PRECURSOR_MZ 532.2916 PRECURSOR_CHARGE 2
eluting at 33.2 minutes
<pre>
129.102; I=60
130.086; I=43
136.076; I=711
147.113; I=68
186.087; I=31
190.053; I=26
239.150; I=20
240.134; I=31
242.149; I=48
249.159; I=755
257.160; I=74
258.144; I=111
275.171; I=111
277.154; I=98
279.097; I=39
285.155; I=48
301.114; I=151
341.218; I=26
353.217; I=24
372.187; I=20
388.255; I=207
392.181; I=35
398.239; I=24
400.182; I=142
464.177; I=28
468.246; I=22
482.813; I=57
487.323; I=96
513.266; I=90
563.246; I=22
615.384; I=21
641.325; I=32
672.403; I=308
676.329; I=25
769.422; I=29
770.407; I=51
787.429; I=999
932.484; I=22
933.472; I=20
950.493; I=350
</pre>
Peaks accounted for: 147.11 -> y1 | 275.17 -> y2 | 388.26 -> y3 | 487.32 -> y4 | 615.38 -> y5 | 672.40 -> y6 | 787.43 -> y7 | 950.49 -> y8 | 277.15 -> b2 | 392.18 -> b3 | 676.33 -> b6 | 129.10 -> y1-H2O | 130.09 -> y1-NH3 | 257.16 -> y2-H2O | 258.14 -> y2-NH3 | 769.42 -> y7-H2O | 770.41 -> y7-NH3 | 932.48 -> y8-H2O | 933.47 -> y8-NH3 | 249.16 -> a2 | 186.09 -> internal GQ | 242.15 -> internal LQ | 279.10 -> internal YD | 285.16 -> internal GQV | 301.11 -> internal DGQ | 341.22 -> internal QVL | 398.24 -> internal GQVL | 400.18 -> internal DGQV | 464.18 -> internal YDGQ | 136.08 -> Y immonium
Suggested sequence: LYDGQVLQK
Certainty: secure, 99%
Close rivals: none
Modified residues: none
Calculated mass: 1062.5710 Da
Precursor mass error: -2.2 ppm
Matched intensity: 93%
Order taken from the database: none

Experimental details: Sample origin: Homo sapiens. Spectra were acquired by HCD fragmentation.